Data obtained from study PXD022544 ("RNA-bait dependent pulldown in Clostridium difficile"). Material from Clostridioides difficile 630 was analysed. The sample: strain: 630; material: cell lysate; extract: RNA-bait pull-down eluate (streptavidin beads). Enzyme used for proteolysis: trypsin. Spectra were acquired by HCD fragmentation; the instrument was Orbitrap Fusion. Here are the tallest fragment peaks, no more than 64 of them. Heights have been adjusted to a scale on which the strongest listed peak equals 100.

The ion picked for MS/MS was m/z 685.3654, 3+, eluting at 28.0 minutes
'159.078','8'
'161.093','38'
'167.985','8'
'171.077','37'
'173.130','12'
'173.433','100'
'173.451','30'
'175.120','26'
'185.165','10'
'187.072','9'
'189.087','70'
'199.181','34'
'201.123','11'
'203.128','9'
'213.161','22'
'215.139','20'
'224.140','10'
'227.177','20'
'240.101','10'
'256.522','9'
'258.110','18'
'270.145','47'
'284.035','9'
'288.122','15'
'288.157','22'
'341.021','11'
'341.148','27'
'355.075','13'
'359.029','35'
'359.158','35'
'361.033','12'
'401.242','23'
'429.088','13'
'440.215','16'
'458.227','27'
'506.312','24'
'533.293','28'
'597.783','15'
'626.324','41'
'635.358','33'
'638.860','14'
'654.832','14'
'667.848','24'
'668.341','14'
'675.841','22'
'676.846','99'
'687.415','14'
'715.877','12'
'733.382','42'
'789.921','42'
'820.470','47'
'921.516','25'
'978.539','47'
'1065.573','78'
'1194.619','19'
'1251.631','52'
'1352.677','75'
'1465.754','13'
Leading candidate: STSTVLITGESGTGKELFAR
Est. probability: 0.99
Close rivals: none close
Modifications: none
Chemical formula: C88H148N24O32
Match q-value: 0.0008
Source protein: Sigma-54 interacting protein (CD630_32330, Q17ZX8)
Precursor neutral mass: 2053.074 Da
Residues the ladder does not order: S1-T2, S3-V5, G14-K15, L17-A19
Ions assigned: 175.120 [y1+]; 506.312 [y4+]; 635.358 [y5+]; 820.470 [y7+]; 921.516 [y8+]; 978.539 [y9+]; 1065.573 [y10+]; 533.293 [y10++]; 1194.619 [y11+]; 1251.631 [y12+]; 626.324 [y12++]; 1352.677 [y13+]; 676.846 [y13++]; 1465.754 [y14+]; 733.382 [y14++]; 789.921 [y15++]; 189.087 [b2+]; 667.848 [y13-H2O++]; 668.341 [y13-NH3++]; 171.077 [b2-H2O+]; 258.110 [b3-H2O+]; 359.158 [b4-H2O+]; 458.227 [b5-H2O+]; 161.093 [a2+]; 159.078 [int TG]; 173.130 [int TV-CO]; 185.165 [int VL-CO]; 187.072 [int GE]; 199.181 [int LI-CO]; 201.123 [int TV]; 213.161 [int VL]; 215.139 [int IT]; 227.177 [int LI]; 270.145 [int STV-H2O]; 288.122 [int TGE]; 288.157 [int STV]; 401.242 [int STVL]